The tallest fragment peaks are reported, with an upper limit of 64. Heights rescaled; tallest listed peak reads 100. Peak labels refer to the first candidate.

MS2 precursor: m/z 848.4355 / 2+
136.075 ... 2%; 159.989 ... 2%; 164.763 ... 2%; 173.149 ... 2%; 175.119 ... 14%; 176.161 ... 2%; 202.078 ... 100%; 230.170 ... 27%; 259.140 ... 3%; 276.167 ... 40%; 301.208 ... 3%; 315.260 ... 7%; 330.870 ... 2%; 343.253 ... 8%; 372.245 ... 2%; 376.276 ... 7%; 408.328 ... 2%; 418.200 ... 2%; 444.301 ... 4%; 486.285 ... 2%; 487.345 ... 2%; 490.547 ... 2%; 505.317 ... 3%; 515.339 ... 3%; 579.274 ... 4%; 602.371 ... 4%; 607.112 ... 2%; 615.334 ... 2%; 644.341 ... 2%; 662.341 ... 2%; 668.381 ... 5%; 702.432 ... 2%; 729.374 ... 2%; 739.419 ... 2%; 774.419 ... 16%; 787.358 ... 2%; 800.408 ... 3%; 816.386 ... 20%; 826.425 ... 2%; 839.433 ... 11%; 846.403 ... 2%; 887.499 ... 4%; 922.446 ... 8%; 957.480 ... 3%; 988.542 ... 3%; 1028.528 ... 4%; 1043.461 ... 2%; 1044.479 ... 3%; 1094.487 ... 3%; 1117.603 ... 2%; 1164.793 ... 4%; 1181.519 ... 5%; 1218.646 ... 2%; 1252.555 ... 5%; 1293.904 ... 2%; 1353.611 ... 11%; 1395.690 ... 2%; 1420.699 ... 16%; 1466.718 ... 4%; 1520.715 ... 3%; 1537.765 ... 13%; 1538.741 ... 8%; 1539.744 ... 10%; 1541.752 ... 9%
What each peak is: 175.119 is y_1 +R, 276.167 is y_2 +T, 579.274 is y_5 +TSD, 922.446 is y_8 +ITE, 1094.487 is y_10 +GD, 1181.519 is y_11 +S, 1252.555 is y_12 +A, 1353.611 is y_13 +T, 343.253 is b_1 +(tmt)-L, 444.301 is b_2 +T, 515.339 is b_3 +A, 602.371 is b_4 +S, 774.419 is b_6 +GD, 887.499 is b_7 +I, 988.542 is b_8 +T, 1117.603 is b_9 +E, 1218.646 is b_10 +T, 1420.699 is b_12 +SD, 259.140 is y_2-NH3, 315.260 is a_1, 487.345 is a_3, 839.433 is prec-H2O²⁺, 230.170 is intact tag
Assignment: (tmt)-LTASGDITETSDTR (99%)
PTMs: a TMT 6/10/11-plex tag on the N-terminus
Chemical formula: C66[13C]4H119N18[15N]O29
Precursor mass error: +2.3 ppm
Share of listed intensity explained: 44%
Bond coverage: 11 of 13
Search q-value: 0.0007
Measured neutral mass: 1694.856 Da

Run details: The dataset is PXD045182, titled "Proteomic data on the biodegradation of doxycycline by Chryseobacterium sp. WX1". The sample is from Chryseobacterium sp. P567. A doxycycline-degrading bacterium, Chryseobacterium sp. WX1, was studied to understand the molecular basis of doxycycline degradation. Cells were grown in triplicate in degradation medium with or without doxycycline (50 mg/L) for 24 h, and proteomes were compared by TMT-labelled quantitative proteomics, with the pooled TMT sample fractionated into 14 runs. Conditions of this sample: strain: WX1; material: cells; time: 24 h; medium: doxycycline degradation medium. Protease for the digest: trypsin. The peptide ions were fragmented by HCD; the mass spectrometer was Orbitrap Exploris 480.